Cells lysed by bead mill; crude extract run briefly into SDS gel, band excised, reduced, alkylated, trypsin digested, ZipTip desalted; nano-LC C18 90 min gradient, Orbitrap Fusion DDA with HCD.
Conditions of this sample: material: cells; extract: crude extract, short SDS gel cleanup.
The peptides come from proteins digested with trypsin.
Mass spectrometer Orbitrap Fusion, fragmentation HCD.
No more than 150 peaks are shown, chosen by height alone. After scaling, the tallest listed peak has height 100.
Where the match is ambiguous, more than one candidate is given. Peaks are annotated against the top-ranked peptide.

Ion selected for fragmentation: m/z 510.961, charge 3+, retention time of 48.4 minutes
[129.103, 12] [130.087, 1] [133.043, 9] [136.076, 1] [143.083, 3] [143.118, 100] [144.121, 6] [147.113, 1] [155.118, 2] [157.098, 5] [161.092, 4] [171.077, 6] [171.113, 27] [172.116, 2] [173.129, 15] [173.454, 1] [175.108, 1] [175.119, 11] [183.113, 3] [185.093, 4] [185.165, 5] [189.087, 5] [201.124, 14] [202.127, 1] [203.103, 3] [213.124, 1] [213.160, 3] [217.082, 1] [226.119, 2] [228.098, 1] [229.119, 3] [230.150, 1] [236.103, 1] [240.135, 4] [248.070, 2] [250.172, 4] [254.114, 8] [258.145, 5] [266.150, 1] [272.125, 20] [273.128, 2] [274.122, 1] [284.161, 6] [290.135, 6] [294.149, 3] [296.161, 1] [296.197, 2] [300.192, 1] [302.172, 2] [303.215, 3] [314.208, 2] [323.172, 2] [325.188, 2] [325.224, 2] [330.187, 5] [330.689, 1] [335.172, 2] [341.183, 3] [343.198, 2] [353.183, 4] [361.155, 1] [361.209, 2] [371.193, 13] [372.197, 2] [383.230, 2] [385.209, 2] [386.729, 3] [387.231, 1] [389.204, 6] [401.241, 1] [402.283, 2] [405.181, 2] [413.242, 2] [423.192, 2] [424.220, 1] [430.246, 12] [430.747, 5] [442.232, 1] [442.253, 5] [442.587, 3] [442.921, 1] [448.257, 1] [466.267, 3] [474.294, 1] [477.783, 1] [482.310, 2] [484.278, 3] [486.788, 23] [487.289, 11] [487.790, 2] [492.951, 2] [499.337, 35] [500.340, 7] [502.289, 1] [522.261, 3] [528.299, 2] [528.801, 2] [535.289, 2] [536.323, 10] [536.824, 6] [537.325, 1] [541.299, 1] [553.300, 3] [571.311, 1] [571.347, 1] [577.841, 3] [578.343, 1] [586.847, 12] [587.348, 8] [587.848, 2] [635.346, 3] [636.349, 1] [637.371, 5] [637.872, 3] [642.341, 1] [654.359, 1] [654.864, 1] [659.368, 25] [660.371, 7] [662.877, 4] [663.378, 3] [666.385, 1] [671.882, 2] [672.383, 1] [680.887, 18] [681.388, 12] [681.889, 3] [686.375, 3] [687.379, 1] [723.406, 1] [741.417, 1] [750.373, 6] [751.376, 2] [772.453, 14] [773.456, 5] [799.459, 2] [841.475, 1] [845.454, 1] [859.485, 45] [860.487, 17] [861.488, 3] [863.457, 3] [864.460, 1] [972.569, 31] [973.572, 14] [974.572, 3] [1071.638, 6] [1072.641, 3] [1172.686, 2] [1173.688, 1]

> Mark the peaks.
175.119 (y1), 303.215 (y2), 402.283 (y3), 499.337 (y4), 250.172 (y4++), 659.368 (y5), 330.187 (y5++), 772.453 (y6), 386.729 (y6++), 859.485 (y7), 430.246 (y7++), 972.569 (y8), 486.788 (y8++), 1071.638 (y9), 536.323 (y9++), 1172.686 (y10), 586.847 (y10++), 637.371 (y11++), 680.887 (y12++), 171.113 (b2), 258.145 (b3), 482.310 (y4-NH3), 642.341 (y5-NH3), 841.475 (y7-H2O), 477.783 (y8-H2O++), 577.841 (y10-H2O++), 671.882 (y12-H2O++), 240.135 (b3-H2O), 341.183 (b4-H2O), 442.232 (b5-H2O), 541.299 (b6-H2O), 741.417 (b8-H2O), 143.118 (a2), 230.150 (a3), 161.092 (int ST-CO), 171.077 (int ST-H2O), 173.129 (int LS-CO), 175.108 (int TT-CO), 183.113 (int LS-H2O), 185.093 (int TT-H2O), 185.165 (int VL-CO), 189.087 (int ST), 201.124 (int LS), 203.103 (int TT), 213.160 (int VL), 272.125 (int STT-H2O), 274.122 (int LC[Carbamidomethyl]), 284.161 (int LST-H2O), 290.135 (int STT), 296.197 (int TVL-H2O), 300.192 (int VLS), 302.172 (int LST), 314.208 (int TVL), 325.224 (int PVK), 361.155 (int SLC[Carbamidomethyl]), 389.204 (int STTV), 401.241 (int TVLS), 133.043 (immonium C(cam)), 144.121 (a2 iso1), 172.116 (b2 iso1), 202.127 (int LS iso1), 273.128 (int STT-H2O iso1), 330.689 (y5++ iso1), 387.231 (y6++ iso1), 430.747 (y7++ iso1), 487.289 (y8++ iso1), 487.790 (y8++ iso2), 500.340 (y4 iso1), 536.824 (y9++ iso1), 537.325 (y9++ iso2), 578.343 (y10-H2O++ iso1), 587.348 (y10++ iso1), 587.848 (y10++ iso2), 637.872 (y11++ iso1), 660.371 (y5 iso1), 672.383 (y12-H2O++ iso1), 681.388 (y12++ iso1), 681.889 (y12++ iso2), 773.456 (y6 iso1), 860.487 (y7 iso1), 861.488 (y7 iso2), 973.572 (y8 iso1), 974.572 (y8 iso2), 1072.641 (y9 iso1), 1173.688 (y10 iso1)

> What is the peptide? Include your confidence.
GLSTTVLSLC[Carbamidomethyl]PVKR
Reliability: firm